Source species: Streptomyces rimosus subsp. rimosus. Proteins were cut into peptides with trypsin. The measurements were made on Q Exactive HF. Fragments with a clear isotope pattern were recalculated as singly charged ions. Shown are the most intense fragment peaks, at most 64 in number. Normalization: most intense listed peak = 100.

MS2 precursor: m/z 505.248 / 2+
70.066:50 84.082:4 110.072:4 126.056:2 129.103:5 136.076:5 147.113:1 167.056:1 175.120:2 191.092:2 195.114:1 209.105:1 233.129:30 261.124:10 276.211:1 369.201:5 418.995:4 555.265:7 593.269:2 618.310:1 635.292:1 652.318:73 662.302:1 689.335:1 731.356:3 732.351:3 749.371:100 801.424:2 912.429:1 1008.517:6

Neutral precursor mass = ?
1008.481 Da, i.e. (m/z − 1.00728) × 2.

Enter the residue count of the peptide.
It contains 9 residues.

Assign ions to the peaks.
175.12 is y1, 369.20 is y3, 555.27 is y5, 652.32 is y6, 749.37 is y7, 912.43 is y8, 261.12 is b2, 635.29 is y6-NH3, 731.36 is y7-H2O, 732.35 is y7-NH3, 233.13 is a2, 195.11 is int. PP, 70.07 is P immonium, 110.07 is H immonium, 136.08 is Y immonium

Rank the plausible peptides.
PYPPGEHGR
Match probability: 99%
Other possibilities: none found

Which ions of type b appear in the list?
b2.

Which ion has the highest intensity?
Peak m/z 749.371 -> y7: the last 7 residues (PPGEHGR), charge 1+.